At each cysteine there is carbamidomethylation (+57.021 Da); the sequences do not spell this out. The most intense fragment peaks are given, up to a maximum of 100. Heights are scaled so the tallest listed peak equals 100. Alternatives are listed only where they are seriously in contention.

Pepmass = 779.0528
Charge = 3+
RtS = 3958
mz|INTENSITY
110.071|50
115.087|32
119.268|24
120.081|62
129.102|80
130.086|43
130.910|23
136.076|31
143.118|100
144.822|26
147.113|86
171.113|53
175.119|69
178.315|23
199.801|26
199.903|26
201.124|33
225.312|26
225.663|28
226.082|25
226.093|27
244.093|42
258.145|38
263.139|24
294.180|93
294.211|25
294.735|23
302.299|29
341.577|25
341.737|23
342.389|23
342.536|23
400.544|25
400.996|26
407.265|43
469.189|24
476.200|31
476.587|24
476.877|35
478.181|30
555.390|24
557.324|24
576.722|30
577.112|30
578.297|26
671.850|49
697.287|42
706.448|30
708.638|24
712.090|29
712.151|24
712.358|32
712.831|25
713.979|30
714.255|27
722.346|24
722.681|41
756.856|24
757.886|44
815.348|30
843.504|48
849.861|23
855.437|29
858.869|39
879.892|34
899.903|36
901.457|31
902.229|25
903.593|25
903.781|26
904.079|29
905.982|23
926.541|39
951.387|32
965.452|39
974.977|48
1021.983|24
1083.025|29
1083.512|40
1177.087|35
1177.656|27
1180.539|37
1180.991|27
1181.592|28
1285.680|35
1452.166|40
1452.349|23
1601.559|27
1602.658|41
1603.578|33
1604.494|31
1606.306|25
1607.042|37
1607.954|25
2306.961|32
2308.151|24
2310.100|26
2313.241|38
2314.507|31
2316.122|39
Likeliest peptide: GLSACHMGHVGDGNVHSVILFK
Assignment confidence: 99%
Alternative assignments: -
Mods: only the fixed ones | Intensity explained: 33% | Backbone bonds with an ion: 13 of 21 | Source protein: D-lactate dehydrogenase (cytochrome) (A0A0F7SK17) | Protein positions: 473-494 | Protein's organism: Phaffia rhodozyma | Precursor neutral mass: 2334.137 Da
What each peak is:
143.118 → a2
294.180 → y2
147.113 → y1
129.102 → y1-H2O
120.081 → immonium F
171.113 → b2
110.071 → immonium H
843.504 → y7
130.086 → y1-NH3
407.265 → y3
697.287 → b14(2+)
722.681 → y20(3+) 13C
858.869 → b17(2+)
258.145 → b3
1285.680 → y12
951.387 → b9
476.200 → b9(2+)
815.348 → b16(2+)
706.448 → y6
1083.025 → y20(2+)
855.437 → y16(2+)
557.324 → y10(2+)
722.346 → y20(3+)
849.861 → b17-H2O(2+)

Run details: The sample was obtained from Phaffia rhodozyma. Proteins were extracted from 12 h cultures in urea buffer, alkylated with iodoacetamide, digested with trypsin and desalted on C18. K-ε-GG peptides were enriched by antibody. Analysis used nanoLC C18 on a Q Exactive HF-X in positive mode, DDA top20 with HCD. Proteins were cut into peptides with trypsin. Instrument: Q Exactive HF-X, HCD.